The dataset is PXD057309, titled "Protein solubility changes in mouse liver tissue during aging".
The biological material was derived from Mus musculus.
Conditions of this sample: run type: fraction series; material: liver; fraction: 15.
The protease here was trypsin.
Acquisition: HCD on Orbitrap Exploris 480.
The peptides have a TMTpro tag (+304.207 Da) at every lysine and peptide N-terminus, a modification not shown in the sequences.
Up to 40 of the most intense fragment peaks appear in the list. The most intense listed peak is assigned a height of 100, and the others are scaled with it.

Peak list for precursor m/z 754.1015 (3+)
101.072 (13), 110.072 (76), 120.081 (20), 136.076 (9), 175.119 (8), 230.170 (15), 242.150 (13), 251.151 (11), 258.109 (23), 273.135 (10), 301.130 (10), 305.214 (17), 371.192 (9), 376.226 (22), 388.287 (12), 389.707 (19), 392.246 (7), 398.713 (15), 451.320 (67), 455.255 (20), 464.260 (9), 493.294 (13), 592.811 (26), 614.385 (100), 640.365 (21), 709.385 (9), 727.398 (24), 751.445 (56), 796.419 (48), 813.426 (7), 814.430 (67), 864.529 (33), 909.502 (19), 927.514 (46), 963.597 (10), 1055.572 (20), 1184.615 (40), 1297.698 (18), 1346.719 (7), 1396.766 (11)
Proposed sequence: STFSSLQELVLHYK
Confidence: 99%
Competing matches: none in contention
Elemental formula: C92[13C]14H168N20[15N]4O29 | Precursor error: +2.9 ppm | Bond coverage: 13 of 13 | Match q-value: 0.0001 | Precursor neutral mass: 2259.283 Da
Marked peaks:
mz,ion
451.32,y1 +K
614.39,y2 +Y
751.45,y3 +H
376.23,y3 2+
864.53,y4 +L
963.60,y5 +V
392.25,b1 +S
493.29,b2 +T
640.37,b3 +F
727.40,b4 +S
814.43,b5 +S
927.51,b6 +L
1055.57,b7 +Q
1184.62,b8 +E
1297.70,b9 +L
1396.77,b10 +V
709.39,b4-H2O
796.42,b5-H2O
909.50,b6-H2O
242.15,internal LQ
251.15,internal LH
258.11,internal QE
273.14,internal HY-CO
301.13,internal HY
371.19,internal LQE
101.07,immonium Q
110.07,immonium H
120.08,immonium F
136.08,immonium Y
305.21,whole tag